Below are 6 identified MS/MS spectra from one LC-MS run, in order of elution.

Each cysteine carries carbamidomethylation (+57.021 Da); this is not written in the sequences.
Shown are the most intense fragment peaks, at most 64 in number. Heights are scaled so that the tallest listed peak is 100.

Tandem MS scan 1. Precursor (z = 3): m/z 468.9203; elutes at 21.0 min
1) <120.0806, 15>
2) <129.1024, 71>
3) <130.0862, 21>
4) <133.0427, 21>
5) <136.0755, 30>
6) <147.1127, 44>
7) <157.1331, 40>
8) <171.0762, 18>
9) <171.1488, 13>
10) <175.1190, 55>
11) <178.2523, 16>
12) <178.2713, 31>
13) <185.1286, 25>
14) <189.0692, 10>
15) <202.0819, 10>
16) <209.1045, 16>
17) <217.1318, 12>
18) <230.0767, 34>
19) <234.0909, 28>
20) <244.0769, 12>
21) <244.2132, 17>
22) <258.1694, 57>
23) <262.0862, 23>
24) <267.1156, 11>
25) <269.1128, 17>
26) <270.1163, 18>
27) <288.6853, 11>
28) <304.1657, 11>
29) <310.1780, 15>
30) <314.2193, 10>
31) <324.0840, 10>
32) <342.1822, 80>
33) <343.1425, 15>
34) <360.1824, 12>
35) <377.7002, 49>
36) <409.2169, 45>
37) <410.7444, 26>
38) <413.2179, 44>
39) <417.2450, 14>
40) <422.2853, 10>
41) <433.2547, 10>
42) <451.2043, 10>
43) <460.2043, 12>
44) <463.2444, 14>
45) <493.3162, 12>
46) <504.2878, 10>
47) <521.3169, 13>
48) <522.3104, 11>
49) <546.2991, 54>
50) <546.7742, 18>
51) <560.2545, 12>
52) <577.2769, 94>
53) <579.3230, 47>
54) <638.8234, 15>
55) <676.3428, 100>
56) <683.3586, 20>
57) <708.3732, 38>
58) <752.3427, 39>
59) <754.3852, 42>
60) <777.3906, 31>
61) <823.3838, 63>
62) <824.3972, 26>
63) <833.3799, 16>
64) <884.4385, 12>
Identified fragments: F immonium = 120.0806; y1-H2O = 129.1024; y1-NH3 = 130.0862; y1 = 147.1127; b4-NH3++ = 217.1318; b4-NH3 = 433.2547; precursor-NH3+++ = 463.2444; y4 = 493.3162; b5-NH3 = 504.2878; b5 = 521.3169; y9++ = 546.7742; y11++ = 638.8234; y7 = 884.4385
Likeliest peptide: KLAHAMMEAFKK (90%)
Modified residues: none | Calculated mass: 1403.7417 Da | Bonds covered: 5 of 11 | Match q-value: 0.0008 | From protein: PTB-containing, cubilin and LRP1-interacting protein (Pid1, Q3UBG2) | Residues: 177-188
Likely also present: CTVCLER/2 at m/z 469.21, with y1 = 175.1190; b2 = 262.0862; y3 = 417.2450; y4 = 577.2769; y5 = 676.3428; y6 = 777.3906

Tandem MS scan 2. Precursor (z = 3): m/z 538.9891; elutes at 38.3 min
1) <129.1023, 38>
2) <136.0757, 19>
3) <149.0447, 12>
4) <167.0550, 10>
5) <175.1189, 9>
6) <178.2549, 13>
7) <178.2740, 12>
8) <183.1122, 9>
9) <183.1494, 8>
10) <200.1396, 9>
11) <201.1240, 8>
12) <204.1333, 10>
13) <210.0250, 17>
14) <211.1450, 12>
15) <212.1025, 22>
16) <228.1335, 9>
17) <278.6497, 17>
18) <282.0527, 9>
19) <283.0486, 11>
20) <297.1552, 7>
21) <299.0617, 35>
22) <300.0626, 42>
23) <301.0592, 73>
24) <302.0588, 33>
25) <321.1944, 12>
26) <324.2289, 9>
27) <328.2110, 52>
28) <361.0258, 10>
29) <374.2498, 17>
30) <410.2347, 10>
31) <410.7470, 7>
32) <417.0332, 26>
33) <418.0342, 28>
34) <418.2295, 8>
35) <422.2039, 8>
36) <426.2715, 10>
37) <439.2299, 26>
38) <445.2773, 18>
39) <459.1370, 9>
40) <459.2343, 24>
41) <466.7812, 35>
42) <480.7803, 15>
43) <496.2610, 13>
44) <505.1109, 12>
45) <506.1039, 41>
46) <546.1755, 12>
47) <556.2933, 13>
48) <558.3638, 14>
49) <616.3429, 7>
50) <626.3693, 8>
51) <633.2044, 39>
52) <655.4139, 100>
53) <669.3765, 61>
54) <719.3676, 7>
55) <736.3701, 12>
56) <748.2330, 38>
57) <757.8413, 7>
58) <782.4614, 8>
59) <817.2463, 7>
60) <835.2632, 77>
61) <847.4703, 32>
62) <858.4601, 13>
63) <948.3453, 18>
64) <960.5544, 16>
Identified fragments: y1-H2O = 129.1023; Y immonium = 136.0757; y2 = 204.1333; int LPL = 324.2289; y6++ = 328.2110; y4 = 445.2773; b8++ = 480.7803; y5 = 558.3638; y6 = 655.4139; b7 = 847.4703; b8 = 960.5544
Likeliest peptide: IKQKGEYLPLLQGK (90%)
Modified residues: none | Calculated mass: 1613.9505 Da | Bonds covered: 5 of 13 | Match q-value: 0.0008 | From protein: Ornithine transcarbamylase, mitochondrial (Otc, P11725) | Residues: 67-80

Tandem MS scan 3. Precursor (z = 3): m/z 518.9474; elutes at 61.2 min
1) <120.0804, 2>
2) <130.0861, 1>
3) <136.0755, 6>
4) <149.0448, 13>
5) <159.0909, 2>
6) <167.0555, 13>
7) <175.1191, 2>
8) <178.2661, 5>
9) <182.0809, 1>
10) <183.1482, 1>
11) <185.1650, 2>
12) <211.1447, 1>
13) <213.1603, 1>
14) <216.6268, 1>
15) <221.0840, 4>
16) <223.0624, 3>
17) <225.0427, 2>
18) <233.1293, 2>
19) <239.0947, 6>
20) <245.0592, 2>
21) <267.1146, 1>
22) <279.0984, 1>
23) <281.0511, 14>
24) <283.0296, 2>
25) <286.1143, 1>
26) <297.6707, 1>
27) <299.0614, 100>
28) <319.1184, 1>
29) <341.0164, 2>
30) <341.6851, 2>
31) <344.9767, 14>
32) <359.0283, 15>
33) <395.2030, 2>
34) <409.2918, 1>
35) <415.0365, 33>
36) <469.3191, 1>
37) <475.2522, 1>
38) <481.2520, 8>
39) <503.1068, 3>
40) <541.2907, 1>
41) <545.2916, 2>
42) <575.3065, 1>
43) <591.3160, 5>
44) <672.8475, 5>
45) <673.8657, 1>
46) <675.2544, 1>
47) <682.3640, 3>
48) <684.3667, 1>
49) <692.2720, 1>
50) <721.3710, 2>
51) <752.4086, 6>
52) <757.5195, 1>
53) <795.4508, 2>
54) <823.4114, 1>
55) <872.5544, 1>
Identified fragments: Y immonium = 136.0755; y1 = 175.1191; a2 = 183.1482; b2 = 211.1447; y5++ = 341.6851; b4 = 475.2522; y12+++ = 481.2520; y10++ = 591.3160; y11++ = 672.8475; y5 = 682.3640; y12++ = 721.3710; y6 = 795.4508
Likeliest peptide: LPYTDAVLHEIQR (90%)
Modified residues: none | Calculated mass: 1553.8202 Da | Bonds covered: 7 of 12 | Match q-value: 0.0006 | From protein: Cytochrome P450 2C44 (Cyp2c23, E9Q5K4) | Residues: 349-361

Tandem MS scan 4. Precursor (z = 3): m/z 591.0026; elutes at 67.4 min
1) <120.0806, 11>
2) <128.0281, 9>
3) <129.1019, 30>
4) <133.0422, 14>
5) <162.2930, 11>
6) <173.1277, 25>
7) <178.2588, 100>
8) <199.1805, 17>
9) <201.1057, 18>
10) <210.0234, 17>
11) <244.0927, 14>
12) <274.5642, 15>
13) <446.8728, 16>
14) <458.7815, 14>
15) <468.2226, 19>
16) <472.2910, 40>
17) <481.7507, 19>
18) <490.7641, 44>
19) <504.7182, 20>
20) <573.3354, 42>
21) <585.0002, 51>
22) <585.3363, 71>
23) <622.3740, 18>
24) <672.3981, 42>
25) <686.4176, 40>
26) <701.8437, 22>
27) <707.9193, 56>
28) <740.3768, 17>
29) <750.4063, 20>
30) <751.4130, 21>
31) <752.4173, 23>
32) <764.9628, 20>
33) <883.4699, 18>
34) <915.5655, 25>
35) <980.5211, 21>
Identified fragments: b2 = 244.0927; y4 = 472.2910; y5 = 573.3354; precursor-H2O+++ = 585.0002; precursor-NH3+++ = 585.3363; y12++ = 672.3981; y6 = 686.4176; y13++ = 707.9193; y8 = 915.5655
Likeliest peptide: QDLATLDVTKLTPLSR (90%)
Modified residues: none | Calculated mass: 1769.9887 Da | Bonds covered: 7 of 15 | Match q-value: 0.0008

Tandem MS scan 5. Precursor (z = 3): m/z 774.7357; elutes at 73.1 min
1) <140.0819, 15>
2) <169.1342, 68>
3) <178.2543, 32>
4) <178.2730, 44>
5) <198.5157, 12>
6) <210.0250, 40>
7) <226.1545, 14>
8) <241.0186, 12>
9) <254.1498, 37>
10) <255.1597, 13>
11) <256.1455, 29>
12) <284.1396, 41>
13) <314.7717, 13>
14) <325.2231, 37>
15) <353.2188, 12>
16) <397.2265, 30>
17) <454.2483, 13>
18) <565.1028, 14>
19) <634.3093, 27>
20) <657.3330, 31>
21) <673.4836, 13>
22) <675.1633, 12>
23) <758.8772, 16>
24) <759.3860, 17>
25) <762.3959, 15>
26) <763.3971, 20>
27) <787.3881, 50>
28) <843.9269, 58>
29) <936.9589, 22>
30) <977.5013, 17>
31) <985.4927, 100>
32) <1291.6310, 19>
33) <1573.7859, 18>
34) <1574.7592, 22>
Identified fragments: a3 = 226.1545; b3 = 254.1498; int PW-CO = 256.1455; int PW = 284.1396; a4 = 325.2231; b4 = 353.2188; int PWL = 397.2265; int PWLG = 454.2483; y13++ = 758.8772; y6 = 762.3959; y14++ = 787.3881; y15++ = 843.9269; y16++ = 936.9589; y17++ = 985.4927; y11 = 1291.6310; y14 = 1573.7859
Likeliest peptide: VGPVPWLGPQTDEAIKGLCER (90%)
Modified residues: only the fixed ones | Calculated mass: 2321.1838 Da | Bonds covered: 8 of 20 | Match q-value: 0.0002 | From protein: Ferrochelatase, mitochondrial (Fech, P22315) | Residues: 304-324

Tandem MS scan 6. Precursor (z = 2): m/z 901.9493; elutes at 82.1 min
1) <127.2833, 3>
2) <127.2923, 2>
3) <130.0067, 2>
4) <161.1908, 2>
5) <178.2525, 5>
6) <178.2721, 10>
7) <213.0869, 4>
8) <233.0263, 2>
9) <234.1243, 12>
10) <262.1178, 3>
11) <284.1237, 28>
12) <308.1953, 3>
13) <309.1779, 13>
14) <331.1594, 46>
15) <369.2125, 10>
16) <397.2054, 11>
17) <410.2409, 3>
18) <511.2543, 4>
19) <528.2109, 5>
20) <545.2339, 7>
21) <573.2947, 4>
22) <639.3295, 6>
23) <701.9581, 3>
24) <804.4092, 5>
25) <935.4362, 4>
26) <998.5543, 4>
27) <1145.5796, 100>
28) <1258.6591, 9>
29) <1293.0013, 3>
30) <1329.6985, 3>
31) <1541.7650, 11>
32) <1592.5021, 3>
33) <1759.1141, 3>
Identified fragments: int PD = 213.0869; a2 = 234.1243; b2 = 262.1178; int PDA = 284.1237; int PDAI = 397.2054; b5-NH3 = 528.2109; b5 = 545.2339; y10++ = 573.2947; y7 = 804.4092; y8 = 935.4362; y10 = 1145.5796; y11 = 1258.6591; y12 = 1329.6985; y14 = 1541.7650
Likeliest peptide: NFPDAIPLMGEQALMR (90%)
Modified residues: none | Calculated mass: 1801.8855 Da | Bonds covered: 6 of 15 | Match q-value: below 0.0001 | From protein: Kynurenine 3-monooxygenase (Kmo, Q91WN4) | Residues: 260-275

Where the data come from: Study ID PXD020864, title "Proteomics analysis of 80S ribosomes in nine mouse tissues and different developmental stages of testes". Source organism: Mus musculus. 80S monosomes isolated; proteins extracted in urea buffer, trypsin digested, desalted on tC18 Sep-Pak; nanoLC (Easy-nLC 1200, PepMap C18 trap and 25 cm analytical column) coupled to Orbitrap Fusion Lumos. Digestion: trypsin. Mass spectrometer: Orbitrap Fusion Lumos. Fragmentation method: HCD.